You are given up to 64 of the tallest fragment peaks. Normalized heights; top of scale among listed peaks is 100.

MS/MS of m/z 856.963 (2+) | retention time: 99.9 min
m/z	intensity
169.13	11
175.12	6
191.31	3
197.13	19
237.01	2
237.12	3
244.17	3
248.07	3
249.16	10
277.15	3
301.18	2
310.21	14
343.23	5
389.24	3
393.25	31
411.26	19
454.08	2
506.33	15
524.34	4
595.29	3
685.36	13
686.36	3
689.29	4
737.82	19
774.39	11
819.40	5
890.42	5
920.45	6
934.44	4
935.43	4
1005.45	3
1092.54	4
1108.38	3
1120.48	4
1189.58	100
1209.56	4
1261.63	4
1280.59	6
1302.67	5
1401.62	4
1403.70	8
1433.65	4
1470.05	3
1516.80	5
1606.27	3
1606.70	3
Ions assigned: y1 +R (175.12), y8 (819.40), y9 +A (890.42), y11 +TT (1092.54), y12 +P (1189.58), y12++ (595.29), y13 +I (1302.67), y14 +T (1403.70), y15 +I (1516.80), b2 +PV (197.13), b3 +I (310.21), b4 +T (411.26), b5 +I (524.34), b4-H2O (393.25), b5-H2O (506.33), a2 (169.13)
Possible peptides:
* PVITIPTTAGTGSEVNR (secure)
PTMs: none; Elemental formula: C73H125N21O26; Protein's organism: Aquifex aeolicus; Order not shown by the fragments: P1-V2, G10-N16

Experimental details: The sample analysed here came from Aquifex aeolicus. Digest: trypsin. Mass spectrometer: Q Exactive. Fragmentation method: HCD.